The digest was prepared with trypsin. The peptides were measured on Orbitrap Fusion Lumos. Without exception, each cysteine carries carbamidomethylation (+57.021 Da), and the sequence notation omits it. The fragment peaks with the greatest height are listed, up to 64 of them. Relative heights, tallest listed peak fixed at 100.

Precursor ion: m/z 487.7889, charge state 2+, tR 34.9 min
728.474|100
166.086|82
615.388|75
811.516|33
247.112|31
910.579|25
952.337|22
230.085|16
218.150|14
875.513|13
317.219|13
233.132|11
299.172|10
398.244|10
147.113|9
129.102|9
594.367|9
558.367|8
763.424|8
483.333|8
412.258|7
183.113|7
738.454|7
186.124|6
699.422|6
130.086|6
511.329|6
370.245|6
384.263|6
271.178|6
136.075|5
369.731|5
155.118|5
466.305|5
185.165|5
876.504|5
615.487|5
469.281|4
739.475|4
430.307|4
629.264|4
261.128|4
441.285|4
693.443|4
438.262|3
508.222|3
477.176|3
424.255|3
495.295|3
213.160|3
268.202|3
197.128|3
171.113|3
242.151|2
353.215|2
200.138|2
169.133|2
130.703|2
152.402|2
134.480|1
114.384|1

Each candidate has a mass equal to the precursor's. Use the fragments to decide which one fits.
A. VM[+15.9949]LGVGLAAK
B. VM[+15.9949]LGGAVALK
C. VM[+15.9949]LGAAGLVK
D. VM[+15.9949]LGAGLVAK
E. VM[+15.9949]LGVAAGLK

The answer is D. Looking at matched b and y ions, we get 8 for A, 8 for B, 7 for C, 10 for D and 8 for E.

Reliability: 0.99
Fragment ions: [(147.113, "y1"), (218.150, "y2"), (317.219, "y3"), (430.307, "y4"), (558.367, "y6"), (615.388, "y7"), (728.474, "y8"), (875.513, "y9"), (438.262, "y9++"), (247.112, "b2"), (129.102, "y1-H2O"), (130.086, "y1-NH3"), (271.178, "y6-NH3++"), (811.516, "y9-CH4SO"), (183.113, "b2-CH4SO"), (594.367, "b7-CH4SO"), (171.113, "int(LG)"), (185.165, "int(LV-CO)"), (213.160, "int(LV)"), (233.132, "int(M[+15.9949]L-CO)"), (242.151, "int(LGA)"), (261.128, "int(M[+15.9949]L)"), (299.172, "int(LGAG)")]